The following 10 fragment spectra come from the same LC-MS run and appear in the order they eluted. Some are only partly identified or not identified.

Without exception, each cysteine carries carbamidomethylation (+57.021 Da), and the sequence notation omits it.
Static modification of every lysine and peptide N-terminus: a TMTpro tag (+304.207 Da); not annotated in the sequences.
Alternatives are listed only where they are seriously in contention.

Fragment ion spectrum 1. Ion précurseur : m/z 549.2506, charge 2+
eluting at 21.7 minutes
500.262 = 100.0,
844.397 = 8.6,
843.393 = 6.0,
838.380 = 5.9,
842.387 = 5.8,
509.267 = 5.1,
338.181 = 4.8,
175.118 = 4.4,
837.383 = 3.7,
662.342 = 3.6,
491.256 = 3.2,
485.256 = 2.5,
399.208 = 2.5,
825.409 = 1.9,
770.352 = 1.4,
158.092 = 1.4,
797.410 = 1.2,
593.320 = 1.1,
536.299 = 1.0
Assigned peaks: 175.118 y1 +R | 338.181 y2 +Y | 536.299 b3 +SSG | 593.320 b4 +G | 158.092 y1-NH3 | 662.342 b5-H3PO4 | 825.409 b6-H3PO4 | 500.262 parent-H3PO4++
Leading candidate: SSGGS(+79.97)YR (95%)
Error: -0.8 ppm

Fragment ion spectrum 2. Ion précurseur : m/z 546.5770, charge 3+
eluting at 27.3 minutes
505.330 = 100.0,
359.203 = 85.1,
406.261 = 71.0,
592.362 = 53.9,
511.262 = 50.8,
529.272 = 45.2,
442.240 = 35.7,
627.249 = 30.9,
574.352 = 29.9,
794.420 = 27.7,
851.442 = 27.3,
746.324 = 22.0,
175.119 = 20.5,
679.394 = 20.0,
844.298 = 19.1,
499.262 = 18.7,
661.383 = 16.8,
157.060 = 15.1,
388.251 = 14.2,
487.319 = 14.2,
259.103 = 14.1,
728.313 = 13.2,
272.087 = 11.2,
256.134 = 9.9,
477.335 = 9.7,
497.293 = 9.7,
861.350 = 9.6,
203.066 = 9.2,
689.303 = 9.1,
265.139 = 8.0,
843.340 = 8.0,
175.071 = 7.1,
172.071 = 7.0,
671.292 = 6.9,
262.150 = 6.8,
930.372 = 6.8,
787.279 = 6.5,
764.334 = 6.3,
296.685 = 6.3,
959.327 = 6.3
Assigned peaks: 175.119 y1 +R | 262.150 y2 +S | 359.203 y3 +P | 627.249 y5 +ST(+79.97) | 787.279 y6 +C | 844.298 y7 +G | 959.327 y8 +D | 406.261 b1 +T | 505.330 b2 +V | 592.362 b3 +S | 679.394 b4 +S | 794.420 b5 +D | 851.442 b6 +G | 442.240 y4-H3PO4 | 529.272 y5-H3PO4 | 265.139 y5-H3PO4++ | 689.303 y6-H3PO4 | 746.324 y7-H3PO4 | 861.350 y8-H3PO4 | 487.319 b2-H2O | 574.352 b3-H2O | 661.383 b4-H2O | 477.335 a2 | 157.060 internal-SS-H2O | 175.071 internal-SS | 203.066 internal-SD
Leading candidate: TVSSDGCST(+79.97)PSR (95%)
Error: +0.2 ppm

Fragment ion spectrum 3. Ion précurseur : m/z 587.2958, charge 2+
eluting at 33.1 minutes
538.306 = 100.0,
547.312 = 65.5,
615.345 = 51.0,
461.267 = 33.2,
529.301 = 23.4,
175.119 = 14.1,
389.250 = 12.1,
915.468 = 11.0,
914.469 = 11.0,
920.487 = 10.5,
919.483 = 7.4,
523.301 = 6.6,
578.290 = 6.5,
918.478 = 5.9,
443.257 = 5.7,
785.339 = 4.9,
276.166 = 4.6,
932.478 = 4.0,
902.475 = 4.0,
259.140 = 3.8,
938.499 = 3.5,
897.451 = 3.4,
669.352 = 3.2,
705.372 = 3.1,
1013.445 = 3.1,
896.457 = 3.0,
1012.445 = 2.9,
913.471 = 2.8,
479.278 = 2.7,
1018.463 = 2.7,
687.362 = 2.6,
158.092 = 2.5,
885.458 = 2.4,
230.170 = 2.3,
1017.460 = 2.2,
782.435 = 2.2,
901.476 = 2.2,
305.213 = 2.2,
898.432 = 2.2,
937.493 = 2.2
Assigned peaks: 175.119 y1 +R | 276.166 y2 +T | 389.250 y3 +L | 615.345 y5 +PE | 785.339 b4 | 158.092 y1-NH3 | 259.140 y2-NH3 | 461.267 b2-H3PO4 | 687.362 b4-H3PO4 | 538.306 parent-H3PO4++ | 578.290 parent-H2O++ | 305.213 tag ion
Leading candidate: SS(+79.97)PELTR (90%); alternatively S(+79.97)SPELTR (10%)
Error: +0.6 ppm

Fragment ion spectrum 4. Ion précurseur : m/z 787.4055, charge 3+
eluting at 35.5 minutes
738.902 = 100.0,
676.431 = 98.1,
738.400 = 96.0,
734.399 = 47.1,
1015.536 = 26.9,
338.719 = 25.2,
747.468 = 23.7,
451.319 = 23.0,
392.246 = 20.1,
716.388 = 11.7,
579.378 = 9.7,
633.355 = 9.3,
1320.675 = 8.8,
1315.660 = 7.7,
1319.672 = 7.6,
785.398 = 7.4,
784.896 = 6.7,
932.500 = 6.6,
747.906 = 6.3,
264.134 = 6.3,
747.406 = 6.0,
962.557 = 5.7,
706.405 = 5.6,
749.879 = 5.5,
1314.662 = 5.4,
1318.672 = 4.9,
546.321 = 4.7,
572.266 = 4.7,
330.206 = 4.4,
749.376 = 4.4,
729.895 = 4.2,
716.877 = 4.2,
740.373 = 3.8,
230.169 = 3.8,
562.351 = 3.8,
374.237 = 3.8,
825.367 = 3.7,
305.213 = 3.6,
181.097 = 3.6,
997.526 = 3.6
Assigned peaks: 451.319 y1 +K | 579.378 y2 +Q | 676.431 y3 +P | 338.719 y3++ | 747.468 y4 +A | 374.237 y4++ | 962.557 y6 +SQ | 392.246 b1 +S | 546.321 b3 +PG | 633.355 b4 +S | 734.399 b5 +T | 932.500 b7 +PT | 562.351 y2-NH3 | 330.206 y3-NH3++ | 716.388 b5-H2O | 1015.536 b8-H3PO4 | 706.405 a5 | 572.266 internal-PTSSQA | 305.213 tag ion
Leading candidate: SPGSTPTT(+79.97)PTSSQAPQK (85%); alternatively SPGSTPTTPTS(+79.97)SQAPQK (10%)
Error: +1.2 ppm

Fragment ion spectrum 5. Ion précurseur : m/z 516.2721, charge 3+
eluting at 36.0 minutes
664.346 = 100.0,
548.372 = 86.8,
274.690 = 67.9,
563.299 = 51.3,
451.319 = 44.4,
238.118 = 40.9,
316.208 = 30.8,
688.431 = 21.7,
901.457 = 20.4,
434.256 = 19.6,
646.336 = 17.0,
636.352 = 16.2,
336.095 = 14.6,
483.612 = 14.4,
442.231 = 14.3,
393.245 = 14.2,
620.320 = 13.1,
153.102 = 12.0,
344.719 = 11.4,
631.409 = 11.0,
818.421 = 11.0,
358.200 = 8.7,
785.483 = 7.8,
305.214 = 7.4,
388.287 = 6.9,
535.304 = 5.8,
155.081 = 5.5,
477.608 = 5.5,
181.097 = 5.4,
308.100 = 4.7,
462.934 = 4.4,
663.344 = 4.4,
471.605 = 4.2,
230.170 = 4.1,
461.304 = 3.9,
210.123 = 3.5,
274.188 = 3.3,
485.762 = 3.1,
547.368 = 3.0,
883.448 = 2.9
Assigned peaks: 451.319 y1 +K | 548.372 y2 +P | 274.690 y2++ | 442.231 y5++ +PGT(+79.97) | 434.256 b1 +E | 563.299 b2 +E | 664.346 b3 +T | 818.421 b5 +PG | 631.409 y3-H3PO4 | 316.208 y3-H3PO4++ | 688.431 y4-H3PO4 | 344.719 y4-H3PO4++ | 785.483 y5-H3PO4 | 393.245 y5-H3PO4++ | 646.336 b3-H2O | 901.457 b6-H3PO4 | 535.304 a2 | 636.352 a3 | 483.612 parent-H3PO4+++ | 155.081 internal-PG | 336.095 internal-PGT(+79.97) | 305.214 tag ion
Leading candidate: EETPGT(+79.97)PK (99%)
Error: +0.5 ppm

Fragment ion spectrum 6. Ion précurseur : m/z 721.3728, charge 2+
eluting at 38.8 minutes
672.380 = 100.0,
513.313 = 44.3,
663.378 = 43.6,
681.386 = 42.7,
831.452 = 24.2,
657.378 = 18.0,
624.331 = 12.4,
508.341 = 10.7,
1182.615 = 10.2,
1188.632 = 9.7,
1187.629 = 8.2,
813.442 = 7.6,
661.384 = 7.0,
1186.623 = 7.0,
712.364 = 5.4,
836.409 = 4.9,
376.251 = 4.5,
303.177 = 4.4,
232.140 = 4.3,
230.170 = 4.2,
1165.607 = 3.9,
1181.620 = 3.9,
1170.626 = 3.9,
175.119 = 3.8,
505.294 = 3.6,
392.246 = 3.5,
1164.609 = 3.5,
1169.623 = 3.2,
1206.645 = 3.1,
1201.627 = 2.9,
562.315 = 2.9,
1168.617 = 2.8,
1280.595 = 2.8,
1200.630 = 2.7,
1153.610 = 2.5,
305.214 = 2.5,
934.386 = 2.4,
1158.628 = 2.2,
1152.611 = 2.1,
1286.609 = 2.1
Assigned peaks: 175.119 y1 +R | 232.140 y2 +G | 303.177 y3 +A | 513.313 y5 +PL | 376.251 b1 +A | 505.294 b2 +E | 562.315 b3 +G | 661.384 b4 +V | 831.452 b6-H3PO4 | 672.380 parent-H3PO4++ | 712.364 parent-H2O++ | 305.214 tag ion
Leading candidate: AEGVST(+79.97)PLAGR (75%); alternatively AEGVS(+79.97)TPLAGR (20%)

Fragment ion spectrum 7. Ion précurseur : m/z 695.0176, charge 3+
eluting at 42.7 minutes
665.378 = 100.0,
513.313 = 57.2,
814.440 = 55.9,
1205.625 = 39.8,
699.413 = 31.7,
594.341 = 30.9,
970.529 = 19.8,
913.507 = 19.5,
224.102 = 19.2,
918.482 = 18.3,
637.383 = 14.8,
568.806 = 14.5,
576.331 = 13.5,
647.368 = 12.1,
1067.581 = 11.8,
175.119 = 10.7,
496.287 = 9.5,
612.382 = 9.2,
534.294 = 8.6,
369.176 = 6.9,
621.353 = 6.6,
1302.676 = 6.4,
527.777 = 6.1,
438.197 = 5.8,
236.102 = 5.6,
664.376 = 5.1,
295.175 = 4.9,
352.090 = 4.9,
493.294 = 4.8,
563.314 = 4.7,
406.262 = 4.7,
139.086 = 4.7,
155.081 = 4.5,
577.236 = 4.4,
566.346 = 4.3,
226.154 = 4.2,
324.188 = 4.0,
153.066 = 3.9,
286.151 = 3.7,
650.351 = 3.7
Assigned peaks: 175.119 y1 +R | 513.313 y4 +PLQ | 612.382 y5 +V | 699.413 y6 +S | 814.440 y7 +D | 913.507 y8 +V | 970.529 y9 +G | 1067.581 y10 +P | 534.294 y10++ | 406.262 b1 +T | 493.294 b2 +S | 594.341 b3 +T | 665.378 b4 +A | 286.151 y2-NH3 | 496.287 y4-NH3 | 568.806 y11-H3PO4++ | 576.331 b3-H2O | 647.368 b4-H2O | 918.482 b7-H3PO4 | 566.346 a3 | 637.383 a4 | 155.081 internal-PG | 352.090 internal-PSS(+79.97) | 369.176 internal-PGVD
Leading candidate: TSTAPSS(+79.97)PGVDSVPLQR (90%); alternatively TSTAPS(+79.97)SPGVDSVPLQR (5%)
Error: -0.4 ppm

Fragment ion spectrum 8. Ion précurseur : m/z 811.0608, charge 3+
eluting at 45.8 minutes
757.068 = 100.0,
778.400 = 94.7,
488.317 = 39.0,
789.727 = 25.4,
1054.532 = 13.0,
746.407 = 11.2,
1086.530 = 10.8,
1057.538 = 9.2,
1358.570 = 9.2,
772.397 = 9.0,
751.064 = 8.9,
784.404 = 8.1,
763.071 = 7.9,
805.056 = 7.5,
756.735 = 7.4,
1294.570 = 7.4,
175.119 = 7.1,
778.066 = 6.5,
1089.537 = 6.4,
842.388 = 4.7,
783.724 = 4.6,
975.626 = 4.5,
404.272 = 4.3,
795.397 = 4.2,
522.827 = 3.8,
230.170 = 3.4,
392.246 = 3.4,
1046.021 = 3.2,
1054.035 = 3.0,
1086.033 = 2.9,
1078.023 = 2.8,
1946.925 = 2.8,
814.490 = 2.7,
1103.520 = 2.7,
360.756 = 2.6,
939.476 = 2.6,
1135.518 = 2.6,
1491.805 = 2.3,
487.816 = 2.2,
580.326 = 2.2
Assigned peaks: 175.119 y1 +R | 360.756 y3++ +LK | 404.272 y4++ +S | 975.626 y6 +PA | 488.317 y6++ | 795.397 y12++ | 392.246 b1 +S | 580.326 b3 +TS | 842.388 b5 +M(+15.99)D | 522.827 y7-H3PO4++ | 1491.805 y12-H3PO4 | 746.407 y12-H3PO4++ | 1358.570 b11-H3PO4 | 778.400 parent-H3PO4+++ | 789.727 parent-CH4SO+++ | 805.056 parent-H2O+++
Leading candidate: STSM(+15.99)DSGSSES(+79.97)PASLKR (98%)
Error: +0.4 ppm

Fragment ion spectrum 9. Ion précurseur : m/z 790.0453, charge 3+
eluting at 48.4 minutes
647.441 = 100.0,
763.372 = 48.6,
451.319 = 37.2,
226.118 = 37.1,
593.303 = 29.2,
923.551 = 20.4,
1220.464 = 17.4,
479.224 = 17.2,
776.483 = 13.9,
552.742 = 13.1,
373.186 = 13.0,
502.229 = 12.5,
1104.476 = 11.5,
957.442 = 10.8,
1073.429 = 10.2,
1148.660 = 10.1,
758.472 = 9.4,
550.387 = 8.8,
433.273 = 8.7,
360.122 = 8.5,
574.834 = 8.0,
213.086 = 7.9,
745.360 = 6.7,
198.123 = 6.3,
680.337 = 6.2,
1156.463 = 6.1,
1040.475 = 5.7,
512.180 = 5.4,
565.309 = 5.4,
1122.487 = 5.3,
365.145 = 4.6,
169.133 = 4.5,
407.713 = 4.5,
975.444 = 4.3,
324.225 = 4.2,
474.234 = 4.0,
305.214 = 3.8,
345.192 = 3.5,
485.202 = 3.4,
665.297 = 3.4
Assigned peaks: 451.319 y1 +K | 550.387 y2 +V | 647.441 y3 +P | 324.225 y3++ | 776.483 y4 +E | 923.551 y5 +F | 1148.660 y7 +PQ | 574.834 y7++ | 433.273 b2 +GA | 593.303 b3 +C | 680.337 b4 +S | 1073.429 b7 +T(+79.97)PD | 1220.464 b8 +M(+15.99) | 758.472 y4-H2O | 763.372 b5-H3PO4 | 975.444 b7-H3PO4 | 1122.487 b8-H3PO4 | 1156.463 b8-CH4SO | 565.309 a3 | 198.123 internal-PQ-CO | 213.086 internal-PD | 226.118 internal-PQ | 360.122 internal-PDM(+15.99) | 373.186 internal-PQF | 502.229 internal-PQFE | 305.214 tag ion
Leading candidate: GACST(+79.97)PDM(+15.99)PQFEPVK (98%)
Error: +0.1 ppm

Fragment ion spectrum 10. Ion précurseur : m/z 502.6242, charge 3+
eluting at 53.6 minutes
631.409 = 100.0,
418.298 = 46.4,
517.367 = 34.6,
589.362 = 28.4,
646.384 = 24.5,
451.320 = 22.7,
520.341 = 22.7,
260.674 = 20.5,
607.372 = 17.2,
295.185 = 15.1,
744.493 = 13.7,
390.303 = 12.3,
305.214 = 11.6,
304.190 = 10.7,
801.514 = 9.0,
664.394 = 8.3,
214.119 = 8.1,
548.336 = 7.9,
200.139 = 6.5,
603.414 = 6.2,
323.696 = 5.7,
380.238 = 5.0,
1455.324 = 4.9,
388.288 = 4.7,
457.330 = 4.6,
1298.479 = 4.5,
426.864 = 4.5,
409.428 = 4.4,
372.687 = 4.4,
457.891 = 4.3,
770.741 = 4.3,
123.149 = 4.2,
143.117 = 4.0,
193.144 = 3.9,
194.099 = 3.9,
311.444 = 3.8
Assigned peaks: 451.320 y1 +K | 418.298 b1 +I | 517.367 b2 +V | 631.409 b3 +N | 744.493 b4 +L | 801.514 b5 +G | 520.341 y2-H3PO4 | 260.674 y2-H3PO4++ | 607.372 y3-H3PO4 | 304.190 y3-H3PO4++ | 664.394 y4-H3PO4 | 372.687 y4-H2O++ | 390.303 a1 | 603.414 a3 | 214.119 internal-VN | 305.214 tag ion
Leading candidate: IVNLGSS(+79.97)K (98%)
Error: -0.2 ppm

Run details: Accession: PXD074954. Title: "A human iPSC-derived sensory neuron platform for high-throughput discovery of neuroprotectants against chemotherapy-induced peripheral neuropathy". Sample source (organism): Homo sapiens. The sample: run type: fraction series; extract: Fe-NTA phosphopeptide enrichment; fraction: 8. Enzyme: trypsin. Instrument and fragmentation method: Orbitrap Ascend, HCD.